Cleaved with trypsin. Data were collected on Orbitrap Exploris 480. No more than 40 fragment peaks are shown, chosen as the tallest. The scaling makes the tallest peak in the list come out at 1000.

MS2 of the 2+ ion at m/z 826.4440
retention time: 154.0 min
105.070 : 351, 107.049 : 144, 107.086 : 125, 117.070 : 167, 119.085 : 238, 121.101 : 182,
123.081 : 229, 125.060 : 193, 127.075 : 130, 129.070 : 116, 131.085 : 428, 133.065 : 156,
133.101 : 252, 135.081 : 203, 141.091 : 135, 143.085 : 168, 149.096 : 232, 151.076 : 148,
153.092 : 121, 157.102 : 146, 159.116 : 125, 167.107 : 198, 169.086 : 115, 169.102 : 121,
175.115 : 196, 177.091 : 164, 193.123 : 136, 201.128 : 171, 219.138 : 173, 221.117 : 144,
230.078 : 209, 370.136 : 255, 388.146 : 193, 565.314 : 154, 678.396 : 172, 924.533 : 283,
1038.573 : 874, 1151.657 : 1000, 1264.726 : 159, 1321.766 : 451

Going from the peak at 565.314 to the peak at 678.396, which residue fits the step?
Subtraction gives 113.082, which matches the residue mass of leucine or isoleucine (L/I) (113.084).

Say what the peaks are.
  565.314 y4
  678.396 y5
  924.533 y7
  1038.573 y8
  1151.657 y9
  1321.766 y11
  230.078 b2
  388.146 b4
  370.136 b4-H2O

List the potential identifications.
NDTGILNVFLNYIR, 99%

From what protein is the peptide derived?
Mitochondrial translation factor ATP22 (ATP22, P50273), residues 496 to 509.